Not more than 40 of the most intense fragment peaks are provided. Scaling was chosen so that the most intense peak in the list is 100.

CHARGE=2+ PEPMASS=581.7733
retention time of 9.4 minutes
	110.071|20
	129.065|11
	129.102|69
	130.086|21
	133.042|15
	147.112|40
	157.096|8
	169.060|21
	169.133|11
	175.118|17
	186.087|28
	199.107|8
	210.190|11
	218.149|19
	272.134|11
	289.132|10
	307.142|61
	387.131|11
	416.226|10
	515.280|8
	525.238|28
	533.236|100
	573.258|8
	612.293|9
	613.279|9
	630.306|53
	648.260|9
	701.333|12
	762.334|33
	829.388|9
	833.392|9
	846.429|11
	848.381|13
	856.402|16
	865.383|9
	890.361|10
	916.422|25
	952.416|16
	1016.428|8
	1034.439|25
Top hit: KGESIDPEC(+57.02)K
Match confidence: firm
Chemical formula: C47H79N13O19S
Calculated monoisotopic mass: 1161.5336 Da
Precursor mass error: -1.3 ppm
Share of listed intensity explained: 59%
Backbone bonds with an ion: 6 of 9
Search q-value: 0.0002
Precursor neutral mass: 1161.532 Da
Order not shown by the fragments: G2-E3, S4-I5, P7-E8
Peaks accounted for: {"533.236": "y4", "129.102": "y1-H2O", "307.142": "y2", "630.306": "b6", "147.112": "y1", "1034.439": "y9", "130.086": "y1-NH3", "856.402": "b8", "133.042": "immonium C(cam)", "848.381": "y7", "387.131": "internal PEC(+57.02)", "289.132": "y2-H2O", "648.260": "y5", "613.279": "b6-NH3", "612.293": "b6-H2O", "1016.428": "b9", "573.258": "parent-NH3++", "515.280": "b5"}

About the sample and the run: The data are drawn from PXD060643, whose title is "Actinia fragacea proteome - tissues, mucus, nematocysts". The sample was prepared from Actinia fragacea. Sample details: extract: SDT buffer protein extract, trypsin digest. The proteins underwent trypsin digestion. Instrument | Q Exactive HF.